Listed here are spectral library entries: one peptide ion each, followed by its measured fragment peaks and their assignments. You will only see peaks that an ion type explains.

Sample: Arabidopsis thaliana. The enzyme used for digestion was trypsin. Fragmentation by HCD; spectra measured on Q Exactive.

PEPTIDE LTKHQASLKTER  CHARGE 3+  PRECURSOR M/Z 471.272
[110.072 20] [imm(H)]
[112.087 3] [imm(R-NH3)]
[175.119 23] [y(1)]
[187.144 21] [a(2)]
[215.139 6] [b(2)]
[367.214 4] [y(6)++]
[394.222 5] [y(7)-NH3++]
[399.895 15] [y(10)+++]
[405.208 27] [y(3)]
[433.576 22] [y(11)+++]
[457.753 5] [y(8)-H2O++]
[458.249 10] [y(8)-NH3++]
[465.267 11] [precursor-H2O+++]
[466.763 11] [y(8)++]
[526.285 4] [y(9)-H2O++]
[533.304 20] [y(4)]
[535.291 100] [y(9)++]
[599.337 38] [y(10)++]
[640.857 5] [y(11)-H2O++]
[646.388 5] [y(5)]
[649.863 29] [y(11)++]
[733.419 21] [y(6)]
[804.460 28] [y(7)]
[932.520 20] [y(8)]
Chance of being right: 99%

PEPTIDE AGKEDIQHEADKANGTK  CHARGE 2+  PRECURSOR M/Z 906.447
[129.102 74] [y(1)-H2O]
[147.113 25] [y(1)]
[305.182 38] [y(3)]
[368.192 18] [b(4)-H2O]
[386.205 27] [b(4)]
[419.225 38] [y(4)]
[490.262 35] [y(5)]
[501.230 59] [b(5)]
[614.315 49] [b(6)]
[618.358 73] [y(6)]
[713.850 18] [y(13)++]
[733.385 21] [y(7)]
[742.375 40] [b(7)]
[778.375 27] [y(14)++]
[804.423 43] [y(8)]
[833.898 30] [y(15)-NH3++]
[842.428 47] [y(15)++]
[897.945 100] [precursor-NH3++]
[933.465 46] [y(9)]
[1008.473 36] [b(9)]
[1070.523 81] [y(10)]
[1181.562 37] [y(11)-NH3]
[1194.541 67] [b(11)]
[1198.582 37] [y(11)]
[1311.670 35] [y(12)]
[1322.643 27] [b(12)]
[1426.694 19] [y(13)]
[1507.717 16] [b(14)]
[1508.716 21] [b(14) M+1]
Chance of being right: 99%

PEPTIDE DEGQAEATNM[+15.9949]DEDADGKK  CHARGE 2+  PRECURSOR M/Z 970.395
[147.112 20] [y(1)]
[186.087 22] [int GQ]
[186.123 10] [int GK]
[201.086 10] [int AE]
[217.082 26] [a(2)]
[245.076 79] [b(2)]
[257.124 11] [int GQA]
[297.119 21] [int EGQ-H2O]
[302.097 22] [b(3)]
[315.129 11] [int EGQ]
[332.228 57] [y(3)]
[386.166 14] [int EGQA]
[412.144 15] [b(4)-H2O]
[430.156 53] [b(4)]
[447.255 24] [y(4)]
[483.183 18] [b(5)-H2O]
[484.167 13] [b(5)-NH3]
[501.192 55] [b(5)]
[518.292 46] [y(5)]
[612.224 13] [b(6)-H2O]
[613.211 10] [b(6)-NH3]
[630.235 25] [b(6)]
[633.319 29] [y(6)]
[701.273 18] [b(7)]
[755.818 29] [y(14)++]
[762.361 34] [y(7)]
[802.320 15] [b(8)]
[816.357 11] [y(16)-CH4SO++]
[839.849 11] [y(16)-NH3++]
[848.358 35] [y(16)++]
[877.386 26] [y(8)]
[912.885 14] [y(17)++]
[938.394 55] [precursor-CH4SO++]
[960.423 11] [y(9)-CH4SO]
[961.391 26] [precursor-H2O++]
[961.881 40] [precursor-NH3++]
[1024.421 20] [y(9)]
[1074.469 24] [y(10)-CH4SO]
[1138.466 50] [y(10)]
[1175.515 35] [y(11)-CH4SO]
[1239.514 77] [y(11)]
[1246.552 46] [y(12)-CH4SO]
[1292.550 12] [y(12)-H2O]
[1310.551 100] [y(12)]
[1375.589 27] [y(13)-CH4SO]
[1421.584 16] [y(13)-H2O]
[1422.567 18] [y(13)-NH3]
[1439.592 59] [y(13)]
[1446.633 23] [y(14)-CH4SO]
[1493.604 10] [y(14)-NH3]
[1510.630 58] [y(14)]
Chance of being right: 99%

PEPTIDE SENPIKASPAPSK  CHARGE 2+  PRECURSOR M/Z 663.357
[102.055 8] [imm(E)]
[129.102 47] [y(1)-H2O]
[130.086 15] [y(1)-NH3]
[147.113 41] [y(1)]
[183.149 11] [int PI-CO]
[185.092 7] [int SP]
[189.087 21] [a(2)]
[211.143 7] [int PI]
[212.102 4] [int NP]
[217.081 49] [b(2)]
[234.144 12] [y(2)]
[313.186 9] [y(3)-H2O]
[325.187 7] [int NPI]
[331.126 23] [b(3)]
[331.197 100] [y(3)]
[339.238 10] [int PIK]
[393.230 5] [y(8)++]
[428.177 14] [b(4)]
[498.297 49] [y(10)++]
[499.288 26] [y(5)]
[513.264 5] [a(5)]
[524.237 4] [b(5)-NH3]
[541.261 9] [b(5)]
[546.314 5] [y(11)-H2O++]
[546.807 17] [y(11)-NH3++]
[555.318 61] [y(11)++]
[586.317 25] [y(6)]
[639.345 5] [y(7)-H2O]
[654.347 10] [precursor-H2O++]
[654.854 10] [precursor-H2O++ M+1]
[657.355 46] [y(7)]
[722.381 4] [b(7)-H2O]
[740.393 13] [b(7)]
[785.450 39] [y(8)]
[827.425 15] [b(8)]
[898.534 12] [y(9)]
[995.580 73] [y(10)]
[1109.637 11] [y(11)]
Chance of being right: 99%